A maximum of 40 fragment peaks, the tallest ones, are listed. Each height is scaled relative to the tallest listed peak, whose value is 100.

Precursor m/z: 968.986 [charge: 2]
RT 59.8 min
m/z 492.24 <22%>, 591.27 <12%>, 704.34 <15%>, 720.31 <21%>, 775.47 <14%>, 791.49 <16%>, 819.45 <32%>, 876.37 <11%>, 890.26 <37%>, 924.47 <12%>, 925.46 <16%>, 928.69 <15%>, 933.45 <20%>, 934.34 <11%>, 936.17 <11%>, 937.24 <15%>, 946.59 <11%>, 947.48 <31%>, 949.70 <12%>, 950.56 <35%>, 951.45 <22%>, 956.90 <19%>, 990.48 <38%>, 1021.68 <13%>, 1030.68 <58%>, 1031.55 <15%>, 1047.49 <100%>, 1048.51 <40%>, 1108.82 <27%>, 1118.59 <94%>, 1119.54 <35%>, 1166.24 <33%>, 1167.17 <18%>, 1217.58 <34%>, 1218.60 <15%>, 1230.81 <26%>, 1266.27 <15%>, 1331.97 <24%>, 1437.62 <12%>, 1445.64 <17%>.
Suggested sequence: AAVEEGYVAGGGTALVDVMK - 0.99
PTMs: none; Elemental formula: C84H137N21O29S; Matched intensity: 61%; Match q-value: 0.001; Residues the ladder does not order: A1-E5, G6-Y7, D17-K20
Fragment ions: y11+ at 1047.49, y12+ at 1118.59, y11+ 13C at 1048.51, y10+ at 990.48, b9+ at 890.26, y12+ 13C at 1119.54, y13+ at 1217.58, b8+ at 819.45, b10+ at 947.48, y4+ at 492.24, b7+ at 720.31, y9+ at 933.45, b16+ at 1445.64, y6+ at 704.34, y13+ 13C at 1218.60, y7+ at 775.47, y15+ at 1437.62, y19-H2O++ at 924.47, y5+ at 591.27, y9+ 13C at 934.34, y8+ at 876.37

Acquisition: Proteins were digested with trypsin. Instrument: LTQ Orbitrap Velos, CID. Fragment m/z values are accurate only to about 0.5.